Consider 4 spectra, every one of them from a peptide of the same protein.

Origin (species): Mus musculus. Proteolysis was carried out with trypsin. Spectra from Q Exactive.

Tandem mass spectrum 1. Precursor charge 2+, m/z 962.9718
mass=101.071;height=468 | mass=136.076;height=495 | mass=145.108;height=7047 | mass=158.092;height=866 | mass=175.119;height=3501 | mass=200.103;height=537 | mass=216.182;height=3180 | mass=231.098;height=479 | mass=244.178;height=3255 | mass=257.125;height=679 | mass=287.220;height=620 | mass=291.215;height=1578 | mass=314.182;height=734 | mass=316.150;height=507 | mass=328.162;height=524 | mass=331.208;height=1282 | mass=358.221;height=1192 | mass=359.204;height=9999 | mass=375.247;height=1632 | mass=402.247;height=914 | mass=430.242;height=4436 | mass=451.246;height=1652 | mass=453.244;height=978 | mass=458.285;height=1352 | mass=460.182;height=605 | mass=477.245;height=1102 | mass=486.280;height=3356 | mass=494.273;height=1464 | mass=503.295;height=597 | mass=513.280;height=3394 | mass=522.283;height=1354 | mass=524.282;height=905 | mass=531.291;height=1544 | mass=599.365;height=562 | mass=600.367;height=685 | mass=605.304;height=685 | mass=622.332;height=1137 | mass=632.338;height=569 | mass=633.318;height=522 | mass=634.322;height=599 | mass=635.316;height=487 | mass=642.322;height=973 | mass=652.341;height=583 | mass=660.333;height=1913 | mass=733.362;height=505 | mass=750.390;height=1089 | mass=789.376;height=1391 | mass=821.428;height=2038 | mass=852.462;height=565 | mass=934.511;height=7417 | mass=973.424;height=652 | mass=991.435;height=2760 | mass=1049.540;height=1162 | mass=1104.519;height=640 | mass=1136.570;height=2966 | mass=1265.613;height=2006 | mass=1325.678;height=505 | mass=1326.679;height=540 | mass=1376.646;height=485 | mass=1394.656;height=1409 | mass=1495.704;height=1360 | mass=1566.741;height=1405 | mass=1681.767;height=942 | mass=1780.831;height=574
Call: (itraq4)-VDATEESDLAQQYGVR - near certain
Peak identities: {"359.204": "b_2+", "934.511": "y_8+", "145.108": "intact tag", "430.242": "b_3+", "175.119": "y_1+", "513.280": "b_4-H2O+", "244.178": "b_1+", "216.182": "a_1+", "1136.570": "y_10+", "991.435": "b_8+", "821.428": "y_7+", "1265.613": "y_11+", "660.333": "b_5+", "531.291": "b_4+", "494.273": "y_4+", "1394.656": "y_12+", "1566.741": "y_14+", "789.376": "b_6+", "1495.704": "y_13+", "331.208": "y_3+", "1049.540": "y_9+", "622.332": "y_5+", "477.245": "y_4-NH3+", "750.390": "y_6+", "642.322": "b_5-H2O+", "1681.767": "y_15+", "402.247": "a_3+", "158.092": "y_1-NH3+", "314.182": "y_3-NH3+", "605.304": "y_5-NH3+", "257.125": "internal QQ", "973.424": "b_8-H2O+", "1104.519": "b_9+", "503.295": "a_4+", "632.338": "a_5+", "200.103": "internal AQ", "328.162": "internal AQQ", "316.150": "internal SDL", "733.362": "y_6-NH3+", "136.076": "Imm-Y", "1376.646": "y_12-H2O+", "231.098": "internal TE", "101.071": "Imm-Q"}

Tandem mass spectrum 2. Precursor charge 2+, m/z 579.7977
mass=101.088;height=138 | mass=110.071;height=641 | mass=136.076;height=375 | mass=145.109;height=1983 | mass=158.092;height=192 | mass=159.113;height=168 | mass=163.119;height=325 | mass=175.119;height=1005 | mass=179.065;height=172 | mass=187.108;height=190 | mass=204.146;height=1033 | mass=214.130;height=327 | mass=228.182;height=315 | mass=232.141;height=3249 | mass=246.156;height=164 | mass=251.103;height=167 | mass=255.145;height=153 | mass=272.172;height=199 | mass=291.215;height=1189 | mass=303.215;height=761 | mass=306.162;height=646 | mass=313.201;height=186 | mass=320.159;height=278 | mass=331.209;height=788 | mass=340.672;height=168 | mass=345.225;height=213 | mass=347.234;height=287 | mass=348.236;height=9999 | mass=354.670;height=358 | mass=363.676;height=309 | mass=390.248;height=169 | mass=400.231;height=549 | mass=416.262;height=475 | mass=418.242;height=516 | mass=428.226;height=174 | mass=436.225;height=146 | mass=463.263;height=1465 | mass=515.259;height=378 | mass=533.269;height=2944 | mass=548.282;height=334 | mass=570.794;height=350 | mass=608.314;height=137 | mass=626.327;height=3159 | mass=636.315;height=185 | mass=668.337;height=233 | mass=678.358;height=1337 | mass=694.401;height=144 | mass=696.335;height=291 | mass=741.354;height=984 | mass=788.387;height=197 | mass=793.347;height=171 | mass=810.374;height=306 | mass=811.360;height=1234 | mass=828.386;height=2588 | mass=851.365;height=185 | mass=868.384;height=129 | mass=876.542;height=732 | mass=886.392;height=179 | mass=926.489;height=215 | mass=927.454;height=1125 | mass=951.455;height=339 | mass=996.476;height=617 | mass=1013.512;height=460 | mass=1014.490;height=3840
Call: (itraq4)-SVSDYDGK(itraq4) - near certain
Peak identities: {"348.236": "y_2+", "232.141": "b_1+", "626.327": "y_4+", "533.269": "b_4+", "828.386": "y_6+", "145.109": "intact tag", "463.263": "y_3+", "811.360": "b_6+", "291.215": "y_1+", "927.454": "y_7+", "204.146": "a_1+", "741.354": "y_5+", "331.209": "b_2+", "303.215": "a_2+", "400.231": "b_3-H2O+", "418.242": "b_3+", "515.259": "b_4-H2O+", "136.076": "Imm-Y", "570.794": "precursor-H2O++", "810.374": "y_6-H2O+", "696.335": "b_5+", "668.337": "a_5+", "187.108": "internal VS", "313.201": "b_2-H2O+", "793.347": "b_6-H2O+", "390.248": "a_3+", "159.113": "internal VS-CO", "608.314": "y_4-H2O+", "868.384": "b_7+"}

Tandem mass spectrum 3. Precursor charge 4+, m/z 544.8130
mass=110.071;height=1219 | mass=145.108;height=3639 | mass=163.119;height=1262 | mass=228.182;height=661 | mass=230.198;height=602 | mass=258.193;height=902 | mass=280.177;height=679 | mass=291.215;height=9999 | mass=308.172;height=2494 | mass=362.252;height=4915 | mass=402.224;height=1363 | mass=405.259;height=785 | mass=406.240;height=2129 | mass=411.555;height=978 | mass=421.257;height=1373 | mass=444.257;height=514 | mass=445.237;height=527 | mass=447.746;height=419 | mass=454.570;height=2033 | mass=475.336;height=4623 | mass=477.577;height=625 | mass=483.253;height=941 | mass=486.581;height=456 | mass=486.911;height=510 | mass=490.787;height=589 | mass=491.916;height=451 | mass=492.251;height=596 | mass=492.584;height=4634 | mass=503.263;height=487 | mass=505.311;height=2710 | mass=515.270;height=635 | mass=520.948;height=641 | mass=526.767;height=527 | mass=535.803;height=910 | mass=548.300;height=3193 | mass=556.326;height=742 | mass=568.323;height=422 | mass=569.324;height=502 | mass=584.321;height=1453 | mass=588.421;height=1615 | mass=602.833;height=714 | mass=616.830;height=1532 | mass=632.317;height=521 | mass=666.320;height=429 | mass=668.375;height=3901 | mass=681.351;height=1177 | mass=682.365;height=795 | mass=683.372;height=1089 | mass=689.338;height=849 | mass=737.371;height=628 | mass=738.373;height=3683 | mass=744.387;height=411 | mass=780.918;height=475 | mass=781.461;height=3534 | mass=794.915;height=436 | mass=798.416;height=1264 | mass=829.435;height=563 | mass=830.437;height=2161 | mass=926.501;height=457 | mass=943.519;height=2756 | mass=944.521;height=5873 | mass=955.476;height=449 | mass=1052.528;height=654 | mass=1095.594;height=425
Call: (itraq4)-LGETYK(itraq4)DHENIIIAK(itraq4) - near certain
Peak identities: {"291.215": "y_1+", "362.252": "y_2+", "492.584": "b_10+++", "475.336": "y_3+", "738.373": "b_10++", "145.108": "intact tag", "548.300": "b_7++", "943.519": "b_14++", "454.570": "b_9+++", "588.421": "y_4+", "616.830": "b_8++", "110.071": "Imm-H", "681.351": "b_9++", "411.555": "b_8+++", "258.193": "b_1+", "230.198": "a_1+", "490.787": "b_6++", "444.257": "b_3+", "794.915": "b_11++", "1095.594": "b_7+"}

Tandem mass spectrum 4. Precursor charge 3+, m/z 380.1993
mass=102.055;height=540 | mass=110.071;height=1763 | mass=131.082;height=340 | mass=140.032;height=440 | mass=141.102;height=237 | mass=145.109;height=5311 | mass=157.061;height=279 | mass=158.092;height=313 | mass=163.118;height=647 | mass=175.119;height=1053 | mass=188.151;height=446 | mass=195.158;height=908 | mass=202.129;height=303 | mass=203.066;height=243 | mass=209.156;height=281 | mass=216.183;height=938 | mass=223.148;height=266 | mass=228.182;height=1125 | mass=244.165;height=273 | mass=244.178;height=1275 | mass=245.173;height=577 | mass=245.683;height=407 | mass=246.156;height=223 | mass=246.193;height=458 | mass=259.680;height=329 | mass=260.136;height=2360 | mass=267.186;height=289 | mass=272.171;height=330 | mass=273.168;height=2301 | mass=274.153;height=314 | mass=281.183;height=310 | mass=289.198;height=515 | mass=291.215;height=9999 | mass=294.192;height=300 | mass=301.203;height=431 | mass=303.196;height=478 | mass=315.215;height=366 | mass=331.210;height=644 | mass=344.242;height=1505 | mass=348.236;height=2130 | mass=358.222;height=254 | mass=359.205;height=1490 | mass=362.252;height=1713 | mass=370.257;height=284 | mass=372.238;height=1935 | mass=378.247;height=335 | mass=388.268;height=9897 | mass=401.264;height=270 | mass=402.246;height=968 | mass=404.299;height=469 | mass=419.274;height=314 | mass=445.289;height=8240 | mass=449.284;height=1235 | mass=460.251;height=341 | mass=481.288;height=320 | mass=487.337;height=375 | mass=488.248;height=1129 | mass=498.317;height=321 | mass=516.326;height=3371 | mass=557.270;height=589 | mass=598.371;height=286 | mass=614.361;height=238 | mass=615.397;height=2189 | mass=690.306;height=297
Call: (itraq4)-DVESDSAK(itraq4) - near certain
Peak identities: {"291.215": "y_1+", "145.109": "intact tag", "260.136": "b_1+", "362.252": "y_2+", "344.242": "y_2-H2O+", "359.205": "b_2+", "449.284": "y_3+", "488.248": "b_3+", "331.210": "a_2+", "557.270": "b_4-H2O+", "102.055": "Imm-E", "460.251": "a_3+", "690.306": "b_5+"}

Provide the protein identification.
Protein disulfide-isomerase (P4hb, P09103).

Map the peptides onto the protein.
VDATEESDLAQQYGVR (84-99), DVESDSAK (165-172), SVSDYDGK (266-273), LGETYKDHENIIIAK (412-426).

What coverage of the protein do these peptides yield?
Coverage: 47 of 509 residues, 9%.